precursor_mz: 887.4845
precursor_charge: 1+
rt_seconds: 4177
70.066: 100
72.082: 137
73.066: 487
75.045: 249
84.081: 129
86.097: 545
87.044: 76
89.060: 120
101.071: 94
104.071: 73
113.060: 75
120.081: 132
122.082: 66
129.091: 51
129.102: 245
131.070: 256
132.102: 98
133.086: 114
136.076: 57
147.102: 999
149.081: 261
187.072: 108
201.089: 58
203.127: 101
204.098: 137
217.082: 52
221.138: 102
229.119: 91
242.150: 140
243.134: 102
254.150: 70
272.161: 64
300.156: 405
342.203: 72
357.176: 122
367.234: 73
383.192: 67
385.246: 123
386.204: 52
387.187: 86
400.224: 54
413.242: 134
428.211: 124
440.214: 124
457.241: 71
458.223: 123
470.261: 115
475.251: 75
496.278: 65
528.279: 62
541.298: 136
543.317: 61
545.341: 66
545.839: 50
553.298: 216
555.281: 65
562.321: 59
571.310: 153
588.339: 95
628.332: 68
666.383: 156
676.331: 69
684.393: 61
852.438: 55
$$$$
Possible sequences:
- GELIGTLNA	near certain
Mods: none
Elemental formula: C38H66N10O14
Calculated monoisotopic mass: 886.4760 Da
Explained intensity: 32%
Bonds covered: 6 of 8
Observed mass: 886.477 Da
Residues whose order the peaks leave open: G1-E2, N8-A9
Assigned peaks:
L/I immonium: 86.10
b2: 187.07
y2: 204.10
a3: 272.16
b3: 300.16
a4: 385.25
internal-GTLN: 386.20
y4-H2O: 400.22
b4: 413.24
y5-H2O: 457.24
y5-NH3: 458.22
b5: 470.26
y5: 475.25
a6: 543.32
b6-H2O: 553.30
b6: 571.31
y6: 588.34
b7-H2O: 666.38
b7: 684.39

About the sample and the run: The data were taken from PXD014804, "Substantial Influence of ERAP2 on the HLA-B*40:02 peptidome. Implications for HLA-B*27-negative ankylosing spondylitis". Taxon: Homo sapiens. Sample conditions: strain: HMy2.C1R transfected with HLA-B*40:02; material: B lymphoblastoid cells; extract: HLA class I-bound peptides (W6/32 immunoaffinity, acid elution). No protease step here; the peptides were measured undigested. Instrument: Q Exactive, HCD.